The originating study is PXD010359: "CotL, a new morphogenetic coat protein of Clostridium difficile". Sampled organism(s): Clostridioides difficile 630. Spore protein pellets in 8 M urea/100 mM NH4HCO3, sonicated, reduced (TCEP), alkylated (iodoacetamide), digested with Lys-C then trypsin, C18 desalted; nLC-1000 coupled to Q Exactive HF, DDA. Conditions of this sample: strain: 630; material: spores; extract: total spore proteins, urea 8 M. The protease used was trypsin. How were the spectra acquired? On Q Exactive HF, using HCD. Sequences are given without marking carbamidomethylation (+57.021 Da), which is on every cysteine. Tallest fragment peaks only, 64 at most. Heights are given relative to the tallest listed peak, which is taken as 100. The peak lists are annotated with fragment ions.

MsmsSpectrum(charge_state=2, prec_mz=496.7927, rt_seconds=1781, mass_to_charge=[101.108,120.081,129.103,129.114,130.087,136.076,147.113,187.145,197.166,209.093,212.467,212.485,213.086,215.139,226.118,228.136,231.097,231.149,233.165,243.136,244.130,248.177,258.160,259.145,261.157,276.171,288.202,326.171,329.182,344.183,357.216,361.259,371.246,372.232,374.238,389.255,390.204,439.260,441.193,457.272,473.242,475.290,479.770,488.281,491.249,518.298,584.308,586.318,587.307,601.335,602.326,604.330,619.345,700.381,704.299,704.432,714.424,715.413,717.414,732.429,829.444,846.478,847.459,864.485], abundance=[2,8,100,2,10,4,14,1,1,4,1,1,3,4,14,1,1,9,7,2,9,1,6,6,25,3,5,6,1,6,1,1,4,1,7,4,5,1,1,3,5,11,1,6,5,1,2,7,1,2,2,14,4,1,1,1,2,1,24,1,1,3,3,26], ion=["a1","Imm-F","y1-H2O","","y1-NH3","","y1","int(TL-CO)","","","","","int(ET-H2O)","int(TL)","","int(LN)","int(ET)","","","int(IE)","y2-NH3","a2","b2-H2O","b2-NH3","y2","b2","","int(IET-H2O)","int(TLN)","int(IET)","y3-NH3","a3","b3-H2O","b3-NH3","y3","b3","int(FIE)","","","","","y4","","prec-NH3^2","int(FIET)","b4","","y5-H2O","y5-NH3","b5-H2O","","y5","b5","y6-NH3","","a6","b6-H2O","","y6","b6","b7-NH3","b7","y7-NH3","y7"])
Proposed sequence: KFIETLNK [0.99]
Formula: C46H77N11O13; Calculated mass: 991.5702 Da; Cleavages seen: 7 of 7; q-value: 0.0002; Observed mass: 991.571 Da; Residues whose order the peaks leave open: none